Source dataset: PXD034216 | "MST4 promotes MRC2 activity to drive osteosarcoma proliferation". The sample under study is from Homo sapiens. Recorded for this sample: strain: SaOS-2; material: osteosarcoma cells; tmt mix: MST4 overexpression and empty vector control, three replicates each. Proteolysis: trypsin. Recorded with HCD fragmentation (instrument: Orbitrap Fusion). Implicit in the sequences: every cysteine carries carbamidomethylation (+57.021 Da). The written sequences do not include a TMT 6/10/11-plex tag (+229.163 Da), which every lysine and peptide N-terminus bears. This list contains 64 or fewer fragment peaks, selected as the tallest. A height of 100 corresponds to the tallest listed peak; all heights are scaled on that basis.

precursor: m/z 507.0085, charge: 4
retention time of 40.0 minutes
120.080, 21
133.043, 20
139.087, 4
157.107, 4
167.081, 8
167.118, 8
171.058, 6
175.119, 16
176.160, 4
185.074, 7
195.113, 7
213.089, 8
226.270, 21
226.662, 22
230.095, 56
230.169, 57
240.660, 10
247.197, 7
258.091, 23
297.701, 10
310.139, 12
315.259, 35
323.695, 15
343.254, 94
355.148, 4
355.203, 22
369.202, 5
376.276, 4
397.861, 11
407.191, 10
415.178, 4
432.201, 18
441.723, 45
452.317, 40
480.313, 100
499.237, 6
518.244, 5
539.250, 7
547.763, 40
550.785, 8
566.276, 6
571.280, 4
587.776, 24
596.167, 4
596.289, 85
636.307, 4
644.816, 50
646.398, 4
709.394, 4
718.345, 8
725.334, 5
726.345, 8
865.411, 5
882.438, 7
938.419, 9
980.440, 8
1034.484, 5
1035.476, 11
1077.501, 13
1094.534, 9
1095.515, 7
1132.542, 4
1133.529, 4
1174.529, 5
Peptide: LHPCPPPDFFRPCR (0.99)
Calculated mass: 2024.0076 Da
Precursor error: -1.3 ppm
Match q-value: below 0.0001
Protein: Nucleolar protein 6 (NOL6, Q9H6R4)
Neutral mass: 2024.005 Da
Residues the ladder does not order: P3-C4, F9-R11, P12-C13
Fragment annotation:
480.313: b2
343.254: b1
596.289: y9++
230.169: tag ion
230.095: PC-CO internal
644.816: y10++
441.723: y6++
547.763: y8++
452.317: a2
315.259: a1
587.776: y9-NH3++
258.091: PC internal
120.080: immonium F
133.043: immonium C(cam)
432.201: y3
175.119: y1
1077.501: y8-NH3
310.139: PPD internal
397.861: y9+++
407.191: PPPD internal
240.660: b2++
167.118: PP-CO internal
980.440: y7-NH3
718.345: y5-NH3
882.438: y6
539.250: y8-NH3++
195.113: PP internal
499.237: y7++
865.411: y6-NH3
369.202: b4++
157.107: y1-H2O
571.280: y4-NH3
636.307: y10-NH3++
415.178: y3-NH3